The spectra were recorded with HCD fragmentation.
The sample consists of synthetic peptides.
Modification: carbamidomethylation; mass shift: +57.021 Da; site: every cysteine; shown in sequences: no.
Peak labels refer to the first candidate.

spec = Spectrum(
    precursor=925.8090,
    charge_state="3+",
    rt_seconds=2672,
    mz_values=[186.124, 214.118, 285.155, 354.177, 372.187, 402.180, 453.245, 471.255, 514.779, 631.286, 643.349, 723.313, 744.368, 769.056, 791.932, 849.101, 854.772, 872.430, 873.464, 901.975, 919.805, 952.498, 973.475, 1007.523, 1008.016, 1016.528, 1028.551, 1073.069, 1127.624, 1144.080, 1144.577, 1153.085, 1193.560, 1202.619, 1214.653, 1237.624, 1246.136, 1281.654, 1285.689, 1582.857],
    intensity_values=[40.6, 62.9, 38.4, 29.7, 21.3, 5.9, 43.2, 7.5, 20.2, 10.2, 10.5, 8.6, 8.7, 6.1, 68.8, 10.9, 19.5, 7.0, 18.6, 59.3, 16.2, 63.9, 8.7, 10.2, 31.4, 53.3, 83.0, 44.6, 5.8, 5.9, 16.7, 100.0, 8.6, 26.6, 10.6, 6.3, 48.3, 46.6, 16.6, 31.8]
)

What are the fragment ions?
1028.551 -> y9 | 514.779 -> y9++ | 1127.624 -> y10 +V | 1214.653 -> y11 +S | 1285.689 -> y12 +A | 643.349 -> y12++ | 1582.857 -> y15 +PTV | 791.932 -> y15++ | 873.464 -> y16++ +Y | 901.975 -> y17++ +G | 952.498 -> y18++ +T | 1016.528 -> y19++ +Q | 1073.069 -> y20++ +L | 1153.085 -> y21++ +C | 1202.619 -> y22++ +V | 1246.136 -> y23++ +S | 1281.654 -> y24++ +A | 854.772 -> y24+++ | 214.118 -> b2 +NV | 285.155 -> b3 +A | 372.187 -> b4 +S | 471.255 -> b5 +V | 631.286 -> b6 +C | 744.368 -> b7 +L | 872.430 -> b8 +Q | 973.475 -> b9 +T | 1193.560 -> b11 +GY | 1007.523 -> y19-H2O++ | 1008.016 -> y19-NH3++ | 1144.080 -> y21-H2O++ | 1144.577 -> y21-NH3++ | 1237.624 -> y23-NH3++ | 354.177 -> b4-H2O | 453.245 -> b5-H2O | 186.124 -> a2 | 919.805 -> prec-H2O+++ | 402.180 -> internal CLQ

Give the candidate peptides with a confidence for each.
* NVASVCLQTGYPTVASVPHSIINGYK (confident, 99%)